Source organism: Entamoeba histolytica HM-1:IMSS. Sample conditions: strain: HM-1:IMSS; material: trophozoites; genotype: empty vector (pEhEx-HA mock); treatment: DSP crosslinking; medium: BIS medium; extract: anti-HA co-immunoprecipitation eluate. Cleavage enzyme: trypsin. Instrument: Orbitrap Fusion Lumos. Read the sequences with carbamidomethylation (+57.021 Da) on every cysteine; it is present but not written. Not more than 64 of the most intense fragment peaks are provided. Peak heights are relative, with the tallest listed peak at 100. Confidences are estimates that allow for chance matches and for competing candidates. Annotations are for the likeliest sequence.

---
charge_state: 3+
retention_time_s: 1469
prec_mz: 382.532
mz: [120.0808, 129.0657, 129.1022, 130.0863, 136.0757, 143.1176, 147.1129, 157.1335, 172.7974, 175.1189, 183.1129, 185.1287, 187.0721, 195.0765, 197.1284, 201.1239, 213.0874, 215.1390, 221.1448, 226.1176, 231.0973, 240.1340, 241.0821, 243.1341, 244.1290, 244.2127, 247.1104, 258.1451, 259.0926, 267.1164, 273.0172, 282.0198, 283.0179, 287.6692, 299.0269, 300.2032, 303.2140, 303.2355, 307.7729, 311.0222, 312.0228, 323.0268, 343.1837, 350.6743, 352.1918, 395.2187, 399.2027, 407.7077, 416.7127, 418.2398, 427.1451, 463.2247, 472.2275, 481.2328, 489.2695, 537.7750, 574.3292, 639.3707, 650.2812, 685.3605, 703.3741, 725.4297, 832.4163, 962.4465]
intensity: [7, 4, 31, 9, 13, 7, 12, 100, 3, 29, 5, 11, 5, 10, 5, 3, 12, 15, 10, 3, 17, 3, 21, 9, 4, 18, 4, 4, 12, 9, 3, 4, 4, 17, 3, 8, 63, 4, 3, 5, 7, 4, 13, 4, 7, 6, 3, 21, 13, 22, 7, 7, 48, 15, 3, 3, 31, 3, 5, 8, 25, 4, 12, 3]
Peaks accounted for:
* 175.1189 = y1 +R
* 303.2140 = y2 +K
* 418.2398 = y3 +D
* 574.3292 = y5 +GV
* 287.6692 = y5(2+)
* 703.3741 = y6 +E
* 352.1918 = y6(2+)
* 832.4163 = y7 +E
* 416.7127 = y7(2+)
* 481.2328 = y8(2+) +E
* 537.7750 = y9(2+) +L
* 185.1287 = b2 +AL
* 685.3605 = y6-H2O
* 343.1837 = y6-H2O(2+)
* 407.7077 = y7-H2O(2+)
* 472.2275 = y8-H2O(2+)
* 157.1335 = a2
* 187.0721 = int(EG)
* 215.1390 = int(LE-CO)
* 231.0973 = int(EE-CO)
* 241.0821 = int(EE-H2O)
* 243.1341 = int(LE)
* 244.1290 = int(DK)
* 259.0926 = int(EE)
Suggested sequence: ALEEEGVDKR
How sure: 99%
Calculated monoisotopic mass: 1144.5724 Da; Bond coverage: 8 of 9; Stretches of unproven order: G6-V7